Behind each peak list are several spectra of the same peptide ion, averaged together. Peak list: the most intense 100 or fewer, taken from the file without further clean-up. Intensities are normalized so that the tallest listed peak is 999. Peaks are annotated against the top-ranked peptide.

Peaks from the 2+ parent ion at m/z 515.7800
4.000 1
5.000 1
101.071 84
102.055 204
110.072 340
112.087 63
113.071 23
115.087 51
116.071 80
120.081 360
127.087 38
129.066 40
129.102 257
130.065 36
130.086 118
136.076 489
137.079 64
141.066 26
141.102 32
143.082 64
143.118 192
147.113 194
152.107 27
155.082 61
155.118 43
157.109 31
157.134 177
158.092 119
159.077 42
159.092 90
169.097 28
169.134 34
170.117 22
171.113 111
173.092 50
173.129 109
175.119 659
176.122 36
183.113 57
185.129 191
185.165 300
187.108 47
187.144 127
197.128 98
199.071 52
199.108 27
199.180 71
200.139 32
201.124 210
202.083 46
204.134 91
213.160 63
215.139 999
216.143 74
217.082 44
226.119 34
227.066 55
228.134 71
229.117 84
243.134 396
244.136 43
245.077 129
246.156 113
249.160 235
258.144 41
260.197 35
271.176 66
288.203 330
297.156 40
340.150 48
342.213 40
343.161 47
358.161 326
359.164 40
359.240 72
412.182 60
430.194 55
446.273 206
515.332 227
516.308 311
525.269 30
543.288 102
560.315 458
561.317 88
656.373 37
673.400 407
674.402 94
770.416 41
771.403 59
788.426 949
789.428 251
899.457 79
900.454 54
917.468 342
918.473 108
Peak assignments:
m/z 102.055: imm. E
m/z 112.087: imm. R-NH3
m/z 157.109: y1-H2O
m/z 157.134: int. LA-CO
m/z 158.092: y1-NH3
m/z 173.129: int. SL-CO
m/z 175.119: y1
m/z 176.122: y1 isotope
m/z 183.113: int. SL-H2O
m/z 185.129: int. LA
m/z 200.139: int. LN-CO
m/z 201.124: int. SL
m/z 202.083: int. NS
m/z 215.139: a2
m/z 216.143: a2 isotope
m/z 217.082: int. ED-CO
m/z 227.066: int. ED-H2O
m/z 228.134: int. LN
m/z 229.117: int. DL
m/z 243.134: b2
m/z 244.136: b2 isotope
m/z 245.077: int. ED
m/z 246.156: y2
m/z 340.150: b3-H2O
m/z 342.213: y3-NH3
m/z 343.161: int. DLN
m/z 358.161: b3
m/z 359.164: b3 isotope
m/z 359.240: y3
m/z 430.194: int. DLNS
m/z 446.273: y4
m/z 543.288: y5-NH3
m/z 560.315: y5
m/z 561.317: y5 isotope
m/z 656.373: y6-NH3
m/z 673.400: y6
m/z 674.402: y6 isotope
m/z 770.416: y7-H2O
m/z 771.403: y7-NH3
m/z 788.426: y7
m/z 789.428: y7 isotope
m/z 899.457: y8-H2O
m/z 900.454: y8-H2O isotope
m/z 917.468: y8
m/z 918.473: y8 isotope
Assignment: LEDLNSLAR - 99%
Molecular formula: C43H75N13O16
Calculated monoisotopic mass: 1029.5455 Da
Source protein: Murein tetrapeptide carboxypeptidase (ldcA, P76008)
Location: 54-62
Species: Escherichia coli
Order not fixed by the main ion series: none

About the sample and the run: Organism of origin: Escherichia coli. MS2 fragmentation method: HCD.